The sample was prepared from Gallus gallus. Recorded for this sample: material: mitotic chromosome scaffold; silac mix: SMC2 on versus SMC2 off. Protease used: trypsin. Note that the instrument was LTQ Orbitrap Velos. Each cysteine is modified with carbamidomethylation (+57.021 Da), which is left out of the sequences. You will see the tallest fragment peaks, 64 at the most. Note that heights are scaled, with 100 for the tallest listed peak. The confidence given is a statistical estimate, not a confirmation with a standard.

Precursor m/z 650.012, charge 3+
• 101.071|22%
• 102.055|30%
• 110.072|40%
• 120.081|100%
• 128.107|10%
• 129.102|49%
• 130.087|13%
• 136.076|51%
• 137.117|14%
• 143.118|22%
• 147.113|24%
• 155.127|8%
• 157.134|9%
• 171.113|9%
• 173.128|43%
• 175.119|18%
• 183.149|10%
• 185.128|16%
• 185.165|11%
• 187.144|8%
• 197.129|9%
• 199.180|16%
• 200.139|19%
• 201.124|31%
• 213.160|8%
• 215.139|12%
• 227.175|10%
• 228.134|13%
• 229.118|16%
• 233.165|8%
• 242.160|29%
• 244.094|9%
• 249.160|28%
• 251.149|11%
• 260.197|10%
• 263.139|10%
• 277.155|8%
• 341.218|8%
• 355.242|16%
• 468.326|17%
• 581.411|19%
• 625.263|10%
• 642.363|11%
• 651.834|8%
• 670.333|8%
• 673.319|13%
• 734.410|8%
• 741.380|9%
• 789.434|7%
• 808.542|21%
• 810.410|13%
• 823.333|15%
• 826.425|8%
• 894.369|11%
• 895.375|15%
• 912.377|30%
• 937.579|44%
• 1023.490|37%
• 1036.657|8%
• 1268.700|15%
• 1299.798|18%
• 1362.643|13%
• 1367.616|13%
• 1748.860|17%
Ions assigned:
155.127,y1
242.160,y2
355.242,y3
468.326,y4
581.411,y5
808.542,y7
937.579,y8
1036.657,y9
912.377,b9
1367.616,b13
137.117,y1-H2O
823.333,b8-H2O
894.369,b9-H2O
341.218,int NLL
101.071,Q immonium
102.055,E immonium
110.072,H immonium
Interpretation: SNHTAQDSAVENLLLLSK[+8.0142]
How sure: 90%
Not ruled out: none close
Share of listed intensity explained: 29%
Taxon: Gallus gallus
Order not shown by the fragments: S1-A9, N12-L13